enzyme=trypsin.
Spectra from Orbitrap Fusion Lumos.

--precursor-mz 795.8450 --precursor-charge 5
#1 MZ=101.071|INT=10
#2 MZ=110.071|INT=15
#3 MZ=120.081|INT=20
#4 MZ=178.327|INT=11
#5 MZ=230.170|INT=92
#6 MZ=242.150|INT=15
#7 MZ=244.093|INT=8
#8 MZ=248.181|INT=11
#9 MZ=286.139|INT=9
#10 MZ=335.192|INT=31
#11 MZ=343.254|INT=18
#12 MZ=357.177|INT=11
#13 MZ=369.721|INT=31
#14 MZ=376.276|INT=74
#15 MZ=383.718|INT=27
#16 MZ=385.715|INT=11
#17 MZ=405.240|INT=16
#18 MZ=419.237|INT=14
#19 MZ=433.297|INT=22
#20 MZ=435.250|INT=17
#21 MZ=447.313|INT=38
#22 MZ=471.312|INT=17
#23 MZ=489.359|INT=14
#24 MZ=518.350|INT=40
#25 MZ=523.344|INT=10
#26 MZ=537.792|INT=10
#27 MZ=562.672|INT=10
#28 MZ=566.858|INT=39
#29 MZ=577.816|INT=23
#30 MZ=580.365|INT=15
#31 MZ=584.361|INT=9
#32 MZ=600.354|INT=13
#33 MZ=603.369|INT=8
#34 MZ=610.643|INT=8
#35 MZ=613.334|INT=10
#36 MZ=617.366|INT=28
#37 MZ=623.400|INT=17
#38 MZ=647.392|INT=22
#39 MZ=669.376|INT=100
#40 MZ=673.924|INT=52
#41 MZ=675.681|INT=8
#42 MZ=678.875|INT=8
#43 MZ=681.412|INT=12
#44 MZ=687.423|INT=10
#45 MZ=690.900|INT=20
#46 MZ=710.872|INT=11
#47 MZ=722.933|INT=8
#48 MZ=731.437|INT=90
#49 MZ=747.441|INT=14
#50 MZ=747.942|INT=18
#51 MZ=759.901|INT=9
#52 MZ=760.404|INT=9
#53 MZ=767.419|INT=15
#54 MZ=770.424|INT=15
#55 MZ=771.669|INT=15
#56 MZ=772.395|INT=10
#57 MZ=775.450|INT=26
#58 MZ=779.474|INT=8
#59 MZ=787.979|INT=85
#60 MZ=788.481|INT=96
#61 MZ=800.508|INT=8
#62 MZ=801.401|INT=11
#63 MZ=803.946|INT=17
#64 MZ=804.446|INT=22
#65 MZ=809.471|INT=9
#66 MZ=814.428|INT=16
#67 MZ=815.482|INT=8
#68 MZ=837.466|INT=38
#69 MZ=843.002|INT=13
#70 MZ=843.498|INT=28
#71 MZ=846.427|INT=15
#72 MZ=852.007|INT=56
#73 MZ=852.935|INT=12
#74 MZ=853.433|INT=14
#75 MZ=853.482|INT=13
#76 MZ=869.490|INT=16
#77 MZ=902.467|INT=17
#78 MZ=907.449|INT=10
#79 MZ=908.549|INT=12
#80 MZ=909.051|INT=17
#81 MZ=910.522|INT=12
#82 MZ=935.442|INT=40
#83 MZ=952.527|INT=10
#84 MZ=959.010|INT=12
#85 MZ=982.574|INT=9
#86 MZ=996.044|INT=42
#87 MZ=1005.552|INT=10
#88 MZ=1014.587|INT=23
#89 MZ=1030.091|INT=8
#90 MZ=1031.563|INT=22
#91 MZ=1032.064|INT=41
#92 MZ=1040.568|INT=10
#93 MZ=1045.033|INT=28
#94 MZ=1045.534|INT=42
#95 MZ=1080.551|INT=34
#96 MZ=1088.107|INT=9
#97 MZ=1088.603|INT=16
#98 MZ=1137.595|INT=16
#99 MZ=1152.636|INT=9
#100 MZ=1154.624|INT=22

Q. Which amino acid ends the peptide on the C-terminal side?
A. K, lysine.

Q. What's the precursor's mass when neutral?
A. 3974.189 Da, which is the difference m/z − 1.00728 multiplied by 5.

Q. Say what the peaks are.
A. 376.276 = y1 +K[+229.1629] | 447.313 = y2 +A | 518.350 = y3 +A | 647.392 = y4 +E | 775.450 = y5 +Q | 566.858 = y6^2+ +K[+229.1629] | 623.400 = y7^2+ +L | 673.924 = y8^2+ +T | 731.437 = y9^2+ +D | 787.979 = y10^2+ +L | 852.007 = y11^2+ +Q | 908.549 = y12^2+ +L | 1030.091 = y15^2+ +GDA | 343.254 = b1 +[+229.1629]-L | 471.312 = b2 +Q | 600.354 = b3 +E | 935.442 = b6 +S[+79.9663]PA | 759.901 = b9^2+ +PEK[+229.1629] | 852.935 = b11^2+ +GE | 902.467 = b12^2+ +V | 959.010 = b13^2+ +L | 1045.033 = b15^2+ +GD | 1080.551 = b16^2+ +A | 843.002 = y11-H2O^2+ | 843.498 = y11-NH3^2+ | 669.376 = b4-H3PO4 | 837.466 = b6-H3PO4 | 803.946 = b11-H3PO4^2+ | 853.482 = b12-H3PO4^2+ | 996.044 = b15-H3PO4^2+ | 1031.563 = b16-H3PO4^2+ | 1088.107 = b17-H3PO4^2+ | 907.449 = a6 | 242.150 = int LQ | 244.093 = int GDA | 286.139 = int GEV | 357.177 = int QLD | 584.361 = int PEK[+229.1629] | 687.423 = int DTLK[+229.1629] | 770.424 = int PEK[+229.1629]GE | 809.471 = int PAPEK[+229.1629]G | 869.490 = int PEK[+229.1629]GEV | 101.071 = Imm-Q | 230.170 = intact tag | 760.404 = b9^2+ isotope | 788.481 = y10^2+ isotope | 804.446 = b11-H3PO4^2+ isotope | 853.433 = b11^2+ isotope | 909.051 = y12^2+ isotope | 1032.064 = b16-H3PO4^2+ isotope | 1045.534 = b15^2+ isotope | 1088.603 = b17-H3PO4^2+ isotope

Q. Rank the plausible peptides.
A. [+229.1629]-LQES[+79.9663]PAPEK[+229.1629]GEVLGDALQLDTLK[+229.1629]QEAAK[+229.1629]
P(correct): 0.99

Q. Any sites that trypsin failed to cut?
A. 2 altogether: after K9 and K23.

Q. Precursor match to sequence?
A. The calculated m/z comes out at 795.8430, for an error of +2.5 ppm.

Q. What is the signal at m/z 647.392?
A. The ion observed at m/z 647.392 is y4. It represents the last 4 residues (EAAK), charge 1+.